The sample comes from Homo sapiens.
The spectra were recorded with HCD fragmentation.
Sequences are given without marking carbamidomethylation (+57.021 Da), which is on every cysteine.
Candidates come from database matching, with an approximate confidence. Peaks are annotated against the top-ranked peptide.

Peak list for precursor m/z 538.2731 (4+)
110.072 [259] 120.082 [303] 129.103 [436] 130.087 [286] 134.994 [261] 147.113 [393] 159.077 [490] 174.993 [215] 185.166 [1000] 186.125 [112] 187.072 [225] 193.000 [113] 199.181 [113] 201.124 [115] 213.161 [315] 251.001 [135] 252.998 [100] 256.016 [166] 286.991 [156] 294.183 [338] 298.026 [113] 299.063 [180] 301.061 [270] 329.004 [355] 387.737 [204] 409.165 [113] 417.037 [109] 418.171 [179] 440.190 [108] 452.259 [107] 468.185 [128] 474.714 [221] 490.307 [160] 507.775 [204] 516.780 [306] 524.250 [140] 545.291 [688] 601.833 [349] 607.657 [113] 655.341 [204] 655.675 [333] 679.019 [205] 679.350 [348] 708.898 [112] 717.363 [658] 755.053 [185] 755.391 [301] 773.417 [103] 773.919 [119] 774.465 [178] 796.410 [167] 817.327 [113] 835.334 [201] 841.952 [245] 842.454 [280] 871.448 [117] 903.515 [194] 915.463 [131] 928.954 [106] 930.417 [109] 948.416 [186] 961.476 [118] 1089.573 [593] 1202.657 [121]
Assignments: 147.113 y1; 294.183 y2; 490.307 y4; 774.465 y6; 387.737 y6^2; 903.515 y7; 452.259 y7^2; 516.780 y8^2; 1089.573 y9; 545.291 y9^2; 1202.657 y10; 601.833 y10^2; 708.898 y12^2; 773.417 y13^2; 841.952 y14^2; 655.341 y17^3; 679.019 y18^3; 187.072 b2; 468.185 b5; 835.334 b8; 418.171 b8^2; 948.416 b9; 474.714 b9^2; 928.954 b17^2; 129.103 y1-H2O; 130.087 y1-NH3; 507.775 y8-H2O^2; 817.327 b8-H2O; 409.165 b8-H2O^2; 930.417 b9-H2O; 159.077 a2; 440.190 a5; 717.363 precursor^3; 110.072 imm H; 120.082 imm F; 655.675 y17^3+i; 679.350 y18^3+i; 773.919 y13^2+i; 842.454 y14^2+i
Candidates, best first:
1. DASGHHETLIGEEQRPVFK (99%)
Modifications: none
Formula: C93H144N28O31
Calculated monoisotopic mass: 2149.0552 Da
Error: +3.7 ppm
Order not fixed by the main ion series: S3-H5, Q14-R15, P16-V17